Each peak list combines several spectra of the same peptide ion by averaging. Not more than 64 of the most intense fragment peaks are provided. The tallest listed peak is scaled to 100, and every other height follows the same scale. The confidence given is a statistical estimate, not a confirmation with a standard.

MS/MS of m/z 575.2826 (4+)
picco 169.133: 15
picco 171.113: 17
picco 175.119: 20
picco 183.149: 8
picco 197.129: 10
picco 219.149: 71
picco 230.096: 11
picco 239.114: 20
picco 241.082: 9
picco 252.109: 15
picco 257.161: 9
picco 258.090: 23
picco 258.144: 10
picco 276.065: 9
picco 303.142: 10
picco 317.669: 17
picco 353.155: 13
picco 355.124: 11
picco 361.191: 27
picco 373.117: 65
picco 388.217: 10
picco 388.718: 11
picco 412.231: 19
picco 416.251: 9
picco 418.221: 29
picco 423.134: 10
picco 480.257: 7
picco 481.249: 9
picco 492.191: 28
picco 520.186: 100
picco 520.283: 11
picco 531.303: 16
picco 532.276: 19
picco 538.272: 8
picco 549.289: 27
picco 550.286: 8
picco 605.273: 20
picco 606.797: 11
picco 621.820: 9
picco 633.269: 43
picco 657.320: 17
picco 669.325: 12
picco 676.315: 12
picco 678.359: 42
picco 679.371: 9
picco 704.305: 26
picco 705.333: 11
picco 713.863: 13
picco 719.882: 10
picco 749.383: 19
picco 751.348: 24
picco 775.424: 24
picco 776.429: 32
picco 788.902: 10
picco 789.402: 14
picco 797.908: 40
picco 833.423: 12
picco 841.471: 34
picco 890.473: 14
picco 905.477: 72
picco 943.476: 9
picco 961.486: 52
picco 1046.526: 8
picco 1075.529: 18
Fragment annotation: b4 (520.186); b3 (373.117); y8 (961.486); b5 (633.269); y14^2+ (797.908); a4 (492.191); y4 (549.289); b6 (704.305); y6 (751.348); b2 (258.090); internal TH (239.114); a5 (605.273); y13^2+ (749.383); y14^3+ (532.276); y3 (412.231); y9 (1075.529); y11^2+ (657.320); internal HN (252.109); y14-NH3^2+ (789.402); y12^2+ (713.863); internal THN (353.155); b12^2+ (669.325); y15^2+ (833.423); a6 (676.315); a2 (230.096); y10^2+ (606.797); internal PAITH (520.283); internal C[Carbamidomethyl]DF (423.134); y14-H2O^2+ (788.902); y2-NH3 (258.144); y8-H2O (943.476); y2-H2O (257.161); internal C[Carbamidomethyl]D (276.065); y8^2+ (481.249); y9^2+ (538.272); y4 13C (550.286)
Best hit: PC[Carbamidomethyl]DFIAPAITHNPLSDHHQK
Probability correct: 99%
Mods: carbamidomethylation on C2
Chemical formula: C101H152N30O30S
Bonds covered: 14 of 19
Protein match: Glucose-6-phosphate isomerase (pgi, P0A6T1)
Protein's organism: Escherichia coli

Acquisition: The sample originates from Escherichia coli. Precursor fragmentation: HCD.